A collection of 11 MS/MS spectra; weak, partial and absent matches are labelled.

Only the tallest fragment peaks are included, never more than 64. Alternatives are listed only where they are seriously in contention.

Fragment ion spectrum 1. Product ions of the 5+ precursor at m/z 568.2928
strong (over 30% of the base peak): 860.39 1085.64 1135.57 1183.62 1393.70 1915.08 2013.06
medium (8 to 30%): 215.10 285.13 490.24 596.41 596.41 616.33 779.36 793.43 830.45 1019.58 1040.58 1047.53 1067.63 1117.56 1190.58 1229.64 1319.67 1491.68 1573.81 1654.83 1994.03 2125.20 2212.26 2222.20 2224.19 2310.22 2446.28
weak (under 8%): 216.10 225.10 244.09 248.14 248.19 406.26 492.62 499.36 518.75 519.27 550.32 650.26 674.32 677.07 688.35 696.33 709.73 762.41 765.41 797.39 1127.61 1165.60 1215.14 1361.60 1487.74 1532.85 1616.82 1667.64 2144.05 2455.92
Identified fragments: a2 at 216.10, b2 at 244.09, y4 at 499.36, y5 at 596.41, y9-H3PO4 at 1085.64, y9-H2O at 1165.60, y9 at 1183.62, y21-H2O++ at 1215.14, b15 at 1654.83, y17-H3PO4 at 1915.08, y17 at 2013.06, y19-H3PO4 at 2125.20, b19-H3PO4 at 2144.05, y20-H3PO4 at 2212.26, y20 at 2310.22
Assignment: NEFHSPIGLTR(+6)PSPDER(+6)ES(ph)PSVK(+4)R(+6), probability 50% or NEFHS(ph)PIGLTR(+6)PSPDER(+6)ESPSVK(+4)R(+6), probability 20% or NEFHSPIGLTR(+6)PS(ph)PDER(+6)ESPSVK(+4)R(+6), probability 5%

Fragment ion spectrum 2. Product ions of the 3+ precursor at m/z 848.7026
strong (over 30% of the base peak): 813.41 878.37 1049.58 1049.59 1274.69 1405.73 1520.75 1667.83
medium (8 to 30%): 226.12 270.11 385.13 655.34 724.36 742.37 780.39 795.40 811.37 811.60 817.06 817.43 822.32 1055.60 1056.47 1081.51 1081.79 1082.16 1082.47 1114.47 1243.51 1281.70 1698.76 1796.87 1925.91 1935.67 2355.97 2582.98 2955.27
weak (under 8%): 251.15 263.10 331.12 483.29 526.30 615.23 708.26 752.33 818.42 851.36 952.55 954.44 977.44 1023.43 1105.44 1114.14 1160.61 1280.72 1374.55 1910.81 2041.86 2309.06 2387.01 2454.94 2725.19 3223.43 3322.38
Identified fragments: int. PQ at 226.12, int. LH at 251.15, int. FD at 263.10, y9 at 1049.58, y10-NH3 at 1160.61, y11 at 1274.69, y12 at 1405.73, y13 at 1520.75, y14 at 1667.83, y15 at 1796.87, y16 at 1925.91, y20-H3PO4 at 2309.06
Assignment: HS(ph)QGEEEFDMPQPPHGHVLHR, probability 90%

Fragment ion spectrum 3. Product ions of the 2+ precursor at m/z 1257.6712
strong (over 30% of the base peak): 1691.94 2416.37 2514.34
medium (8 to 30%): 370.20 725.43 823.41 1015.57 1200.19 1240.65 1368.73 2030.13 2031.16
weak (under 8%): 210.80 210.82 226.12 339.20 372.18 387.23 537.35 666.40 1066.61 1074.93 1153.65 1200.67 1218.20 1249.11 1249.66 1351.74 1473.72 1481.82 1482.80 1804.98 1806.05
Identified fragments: int. PQ at 226.12, int. PQL at 339.20, b4-H3PO4 at 387.23, y5 at 537.35, y6 at 666.40, b7-H3PO4 at 725.43, b7 at 823.41, y19++ at 1015.57, y10 at 1066.61, y12 at 1240.65, y13 at 1368.73, y14 at 1481.82, y16 at 1691.94, y19 at 2030.13, prec at 2514.34
Assignment: K(+4)NS(ph)APQLPLLQSSGPFVEGSIVR(+6), probability 90%
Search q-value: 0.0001

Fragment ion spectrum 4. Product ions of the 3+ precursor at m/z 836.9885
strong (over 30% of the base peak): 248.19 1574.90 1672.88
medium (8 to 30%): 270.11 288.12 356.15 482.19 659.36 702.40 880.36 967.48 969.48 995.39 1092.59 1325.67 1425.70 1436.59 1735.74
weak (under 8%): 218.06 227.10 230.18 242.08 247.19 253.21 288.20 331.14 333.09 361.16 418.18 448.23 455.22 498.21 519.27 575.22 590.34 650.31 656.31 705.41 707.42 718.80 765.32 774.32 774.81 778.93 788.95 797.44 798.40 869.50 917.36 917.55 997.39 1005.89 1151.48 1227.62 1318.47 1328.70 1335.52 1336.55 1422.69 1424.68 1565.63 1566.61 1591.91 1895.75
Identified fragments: b3-H2O at 270.11, b3 at 288.12, y2 at 288.20, int. C(cam)GI at 331.14, int. DC(cam)G at 333.09, y3 at 448.23, b5-H2O at 498.21, y4 at 519.27, y5 at 650.31, y13-H3PO4++ at 718.80, y6 at 765.32, y7 at 880.36, y16++ at 917.36, y8 at 995.39, y17++ at 997.39, y18-H3PO4++ at 1005.89, y10 at 1151.48, y11 at 1318.47, y12-H3PO4 at 1335.52, y13-H3PO4 at 1436.59, y14-H3PO4 at 1565.63, y16-H3PO4 at 1735.74, y17-H3PO4 at 1895.75
Assignment: GTELDC(cam)GIETDS(ph)GVDDDMAC(cam)HK(+4), probability 90% or GTELDC(cam)GIET(ph)DSGVDDDMAC(cam)HK(+4), probability 5%
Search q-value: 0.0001

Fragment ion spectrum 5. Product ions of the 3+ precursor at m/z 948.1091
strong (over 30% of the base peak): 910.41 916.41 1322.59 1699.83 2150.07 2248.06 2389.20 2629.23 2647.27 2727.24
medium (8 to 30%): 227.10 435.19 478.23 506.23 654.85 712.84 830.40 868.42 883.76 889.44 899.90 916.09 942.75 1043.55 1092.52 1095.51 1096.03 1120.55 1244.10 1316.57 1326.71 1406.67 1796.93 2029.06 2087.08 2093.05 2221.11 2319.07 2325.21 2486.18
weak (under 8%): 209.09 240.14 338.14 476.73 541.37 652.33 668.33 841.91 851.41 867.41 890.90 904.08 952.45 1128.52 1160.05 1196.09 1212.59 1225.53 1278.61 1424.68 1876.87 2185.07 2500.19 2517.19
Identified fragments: b2-H2O at 209.09, b2 at 227.10, int. PAA at 240.14, b3-H2O at 338.14, b4-H2O at 435.19, y7++ at 476.73, b5-H2O at 506.23, y4 at 541.37, y7 at 952.45, y20++ at 1096.03, y9 at 1120.55, y22++ at 1160.05, y24++ at 1244.10, y11 at 1278.61, b26-H2O++ at 1322.59, y17-H3PO4 at 1796.93, y17-H2O at 1876.87, y20-H3PO4 at 2093.05, y21-H3PO4 at 2150.07, y22-H3PO4 at 2221.11, y21 at 2248.06, y22 at 2319.07, y24-H3PO4 at 2389.20
Assignment: EPEPAAGPQAEESATVSAPAPM(ox)S(ph)PTR(+6)R(+6), probability 85%
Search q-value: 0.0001

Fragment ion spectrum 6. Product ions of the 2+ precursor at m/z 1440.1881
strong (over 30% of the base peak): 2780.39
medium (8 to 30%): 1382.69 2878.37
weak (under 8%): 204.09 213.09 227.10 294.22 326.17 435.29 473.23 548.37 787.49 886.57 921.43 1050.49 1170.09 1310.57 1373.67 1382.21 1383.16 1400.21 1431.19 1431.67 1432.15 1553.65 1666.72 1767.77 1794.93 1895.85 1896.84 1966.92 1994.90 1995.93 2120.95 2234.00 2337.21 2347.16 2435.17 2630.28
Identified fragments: y4 at 435.29, y5 at 548.37, y8-H3PO4 at 787.49, y9-H3PO4 at 886.57, b8 at 921.43, b9 at 1050.49, b11 at 1310.57, prec-H2O++ at 1431.19, prec-NH3++ at 1431.67, b13 at 1553.65, b14 at 1666.72, b15 at 1767.77, b16 at 1895.85, a17 at 1966.92, b17 at 1994.90, b19-H3PO4 at 2120.95, b20-H3PO4 at 2234.00, b21-H3PO4 at 2347.16
Assignment: ITNDAR(+6)EDEMEENLTQVGS(ph)ILGNLK(+4), probability 90%
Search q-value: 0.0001

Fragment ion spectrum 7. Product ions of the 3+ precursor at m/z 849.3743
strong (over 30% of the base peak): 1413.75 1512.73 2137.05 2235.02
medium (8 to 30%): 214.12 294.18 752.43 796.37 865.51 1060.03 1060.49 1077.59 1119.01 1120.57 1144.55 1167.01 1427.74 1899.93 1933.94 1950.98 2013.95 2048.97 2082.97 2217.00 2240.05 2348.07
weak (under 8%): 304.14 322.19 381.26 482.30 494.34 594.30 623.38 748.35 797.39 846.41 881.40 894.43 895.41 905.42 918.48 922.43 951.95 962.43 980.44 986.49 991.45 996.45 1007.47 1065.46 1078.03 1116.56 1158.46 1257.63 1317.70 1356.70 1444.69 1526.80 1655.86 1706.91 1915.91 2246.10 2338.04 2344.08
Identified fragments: b2 at 214.12, y3 at 381.26, y4 at 494.34, y5 at 623.38, y6 at 752.43, y14-H3PO4++ at 846.41, y7 at 865.51, y14++ at 895.41, y15++ at 951.95, y16-H2O++ at 1007.47, y17-NH3++ at 1065.46, y9 at 1077.59, y19++ at 1167.01, y16-H3PO4 at 1933.94, y17-H3PO4 at 2048.97, y19-H3PO4 at 2235.02
Assignment: NVGEDELSR(+6)ES(ph)S(ph)PDIEEISLR(+6), probability 55% or NVGEDELS(ph)R(+6)ESS(ph)PDIEEISLR(+6), probability 35% or NVGEDELS(ph)R(+6)ES(ph)SPDIEEISLR(+6), probability 5%

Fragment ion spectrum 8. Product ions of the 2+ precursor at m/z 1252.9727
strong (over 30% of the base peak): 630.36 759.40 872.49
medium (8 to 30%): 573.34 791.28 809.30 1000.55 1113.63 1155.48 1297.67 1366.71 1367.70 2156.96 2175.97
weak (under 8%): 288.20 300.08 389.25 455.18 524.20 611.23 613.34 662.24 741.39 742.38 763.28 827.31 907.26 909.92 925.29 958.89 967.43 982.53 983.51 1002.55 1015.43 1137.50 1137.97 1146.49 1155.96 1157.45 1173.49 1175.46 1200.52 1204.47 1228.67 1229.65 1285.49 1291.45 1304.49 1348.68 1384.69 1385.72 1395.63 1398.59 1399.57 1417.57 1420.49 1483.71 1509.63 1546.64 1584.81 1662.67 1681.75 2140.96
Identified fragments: y2 at 288.20, y3 at 389.25, b4-H2O at 455.18, y5 at 573.34, y6-NH3 at 613.34, y6 at 630.36, y7-H2O at 741.39, y7-NH3 at 742.38, y7 at 759.40, y8 at 872.49, b8-H3PO4 at 925.29, y9-H2O at 982.53, y9-NH3 at 983.51, y9 at 1000.55, y10 at 1113.63, y12-H3PO4 at 1297.67, y15-NH3 at 1681.75
Assignment: ELDDS(ph)S(ph)SESS(ph)DLQLEGPSTLR, probability 25% or ELDDS(ph)SS(ph)ESS(ph)DLQLEGPSTLR, probability 25% or ELDDSS(ph)S(ph)ESS(ph)DLQLEGPSTLR, probability 15% or ELDDS(ph)S(ph)SES(ph)SDLQLEGPSTLR, probability 10%

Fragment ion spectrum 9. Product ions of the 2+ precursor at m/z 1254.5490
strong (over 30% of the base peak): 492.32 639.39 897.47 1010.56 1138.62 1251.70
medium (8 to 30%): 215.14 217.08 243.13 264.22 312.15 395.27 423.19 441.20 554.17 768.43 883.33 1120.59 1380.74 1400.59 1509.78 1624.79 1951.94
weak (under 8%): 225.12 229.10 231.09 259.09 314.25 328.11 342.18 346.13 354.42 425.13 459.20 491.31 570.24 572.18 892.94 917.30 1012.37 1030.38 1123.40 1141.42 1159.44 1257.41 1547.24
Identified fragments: a2 at 215.14, int. SE at 217.08, b2-H2O at 225.12, int. PM at 229.10, b2 at 243.13, int. EE at 259.09, y2 at 264.22, b3-H2O at 312.15, int. SEE-H2O at 328.11, int. PML at 342.18, int. SEE at 346.13, y3 at 395.27, b4-H2O at 441.20, b4 at 459.20, y4 at 492.32, b5-H2O at 570.24, y5 at 639.39, y6 at 768.43, y7 at 897.47, y8 at 1010.56, b9-H3PO4 at 1030.38, y9-H2O at 1120.59, y9 at 1138.62, b10-H3PO4 at 1159.44, y10 at 1251.70, b10 at 1257.41, y11 at 1380.74, y12 at 1509.78
Assignment: ELSEES(ph)EDEELQLEEFPMLK(+4), probability 80% or ELS(ph)EESEDEELQLEEFPMLK(+4), probability 20%

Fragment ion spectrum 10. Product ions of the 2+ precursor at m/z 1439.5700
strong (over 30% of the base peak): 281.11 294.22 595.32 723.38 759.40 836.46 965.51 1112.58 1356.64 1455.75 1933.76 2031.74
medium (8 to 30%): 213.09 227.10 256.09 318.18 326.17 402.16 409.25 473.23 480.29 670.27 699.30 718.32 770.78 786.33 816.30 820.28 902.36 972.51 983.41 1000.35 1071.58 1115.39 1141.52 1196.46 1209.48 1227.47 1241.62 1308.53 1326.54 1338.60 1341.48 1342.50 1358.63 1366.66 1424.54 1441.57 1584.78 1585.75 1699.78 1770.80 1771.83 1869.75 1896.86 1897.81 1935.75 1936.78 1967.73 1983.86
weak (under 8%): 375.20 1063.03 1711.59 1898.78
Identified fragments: b3-H2O at 256.09, y2 at 294.22, b4 at 402.16, y3 at 409.25, y4 at 480.29, y5 at 595.32, b7-H3PO4 at 699.30, y6 at 723.38, b8-H3PO4 at 786.33, y7 at 836.46, y8 at 965.51, y9 at 1112.58, y10 at 1241.62, y11 at 1356.64, y14 at 1699.78, y17-H3PO4 at 1896.86
Assignment: DSAQLS(ph)DSGS(ph)ADEVDEFEIQDADIR(+6), probability 70% or DSAQLSDS(ph)GS(ph)ADEVDEFEIQDADIR(+6), probability 25%

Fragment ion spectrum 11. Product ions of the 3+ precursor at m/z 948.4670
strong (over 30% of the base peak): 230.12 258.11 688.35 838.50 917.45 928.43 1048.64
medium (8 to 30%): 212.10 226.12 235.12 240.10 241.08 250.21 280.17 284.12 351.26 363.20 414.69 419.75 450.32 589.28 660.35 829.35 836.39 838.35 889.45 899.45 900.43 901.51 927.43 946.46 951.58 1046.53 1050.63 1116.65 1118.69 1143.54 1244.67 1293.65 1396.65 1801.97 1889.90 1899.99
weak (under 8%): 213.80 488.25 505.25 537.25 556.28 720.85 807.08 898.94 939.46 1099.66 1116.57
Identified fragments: int. PQ at 226.12, a2 at 230.12, int. PH at 235.12, b2-H2O at 240.10, b2-NH3 at 241.08, y2 at 250.21, b2 at 258.11, int. EPG at 284.12, y3 at 351.26, b8-H2O++ at 414.69, y7++ at 419.75, y4 at 450.32, int. PQYV at 488.25, b8-NH3 at 829.35, y7 at 838.50, b9-H2O at 927.43, b9-NH3 at 928.43, y8 at 951.58, y9 at 1048.64, y21++ at 1116.57, y25-H3PO4++ at 1244.67, y25++ at 1293.65, b15-NH3 at 1396.65
Assignment: QEPGEAPHVPATGAASQS(ph)PLPQYVTVK(+4), probability 75% or QEPGEAPHVPATGAAS(ph)QSPLPQYVTVK(+4), probability 15%

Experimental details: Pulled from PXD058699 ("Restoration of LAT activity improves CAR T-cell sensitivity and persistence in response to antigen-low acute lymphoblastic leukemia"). The sample is from Homo sapiens. Proteins were proteolysed with trypsin. The peptides were measured on Q Exactive HF-X. Fragment peaks have been charge-reduced to 1+ wherever their charge could be determined.